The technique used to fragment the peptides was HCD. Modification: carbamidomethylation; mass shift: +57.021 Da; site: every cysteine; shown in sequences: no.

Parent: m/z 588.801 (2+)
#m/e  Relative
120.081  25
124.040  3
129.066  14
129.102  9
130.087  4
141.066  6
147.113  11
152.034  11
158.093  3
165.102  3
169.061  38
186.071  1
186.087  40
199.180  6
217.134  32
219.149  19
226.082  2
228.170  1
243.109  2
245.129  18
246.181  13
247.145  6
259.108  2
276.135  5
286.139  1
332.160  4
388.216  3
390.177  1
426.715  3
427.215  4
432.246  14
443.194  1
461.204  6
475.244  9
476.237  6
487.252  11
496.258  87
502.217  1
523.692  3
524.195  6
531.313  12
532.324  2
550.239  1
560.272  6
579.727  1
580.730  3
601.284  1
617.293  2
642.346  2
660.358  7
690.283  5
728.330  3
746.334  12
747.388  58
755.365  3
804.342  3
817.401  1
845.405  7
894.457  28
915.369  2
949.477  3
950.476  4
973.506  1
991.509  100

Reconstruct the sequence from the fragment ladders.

The precursor ion at m/z 588.801 carries charge 2+, so its neutral mass is 1175.587 Da.

y series, reading in from the C-terminus, initial value water plus a proton (19.018):
y1 147.113: +128.095 = K
y2 246.181: +99.068 = V
y 432.246: +186.065 = possibly W, or A + D, or E + G
y 531.313: +99.067 = V
y 660.358: +129.045 = E
y 747.388: +87.030 = S
y 894.457: +147.069 = F
y 991.509: +97.052 = P
Difference between MH+ and the last y ion: 185.09 = possibly A + N, or G + Q

Together the steps give <185.09>PFSEV<186.065>VK, with each open stretch written as its mass.

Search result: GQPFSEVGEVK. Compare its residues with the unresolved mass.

185.09 Da is GQ, whose residues add up to 185.080.
186.065 Da is GE, whose residues add up to 186.064.
Calculated mass 1175.582 Da; observed 1175.587 Da.

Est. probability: 0.99
Fragment annotation:
y(9)	991.509
y(9)++	496.258
y(7)	747.388
b(2)	186.087
b(2)-NH3	169.061
int(PF-CO)	217.134
y(8)	894.457
immonium F	120.081
int(PF)	245.129
y(4)	432.246
y(2)	246.181
y(5)	531.313
y(1)	147.113
y(9)-H2O++	487.252
y(1)-H2O	129.102
y(6)	660.358
int(PFSEV)	560.272
int(PFSE)	461.204
y(1)-NH3	130.087
int(PFS)	332.160
b(7)-NH3	728.330
a(2)	158.093
y(6)-H2O	642.346
int(PFSEVG)	617.293
int(EVG)	286.139
y(2)-H2O	228.170
y(9)-H2O	973.506